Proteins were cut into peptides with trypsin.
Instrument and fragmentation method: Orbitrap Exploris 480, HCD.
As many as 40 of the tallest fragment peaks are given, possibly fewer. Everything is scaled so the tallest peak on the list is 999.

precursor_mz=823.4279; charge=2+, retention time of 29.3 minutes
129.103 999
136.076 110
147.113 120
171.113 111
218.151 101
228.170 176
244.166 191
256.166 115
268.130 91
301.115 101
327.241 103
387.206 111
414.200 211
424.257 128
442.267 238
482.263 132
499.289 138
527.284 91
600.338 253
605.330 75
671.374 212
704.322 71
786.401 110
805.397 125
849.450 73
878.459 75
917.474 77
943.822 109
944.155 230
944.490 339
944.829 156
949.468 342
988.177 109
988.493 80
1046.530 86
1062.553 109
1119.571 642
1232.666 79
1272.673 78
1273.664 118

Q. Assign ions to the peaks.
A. 147.11 is y1, 600.34 is y5, 671.37 is y6, 786.40 is y7, 949.47 is y8, 1062.55 is y9, 1119.57 is y10, 1232.67 is y11, 171.11 is b2, 414.20 is b4, 527.28 is b5, 129.10 is y1-H2O, 499.29 is a5, 301.12 is int GEN, 136.08 is Y immonium

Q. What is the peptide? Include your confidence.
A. IGENIGIYDAPNLEK [0.99]

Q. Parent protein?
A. 4Fe-4S ferredoxin-type domain-containing protein (MMP0078, Q6M140, Methanococcus maripaludis), residues 229 to 243.

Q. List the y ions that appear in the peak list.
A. y1, y5, y6, y7, y8, y9, y10 and y11.

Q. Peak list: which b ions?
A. b2, b4 and b5.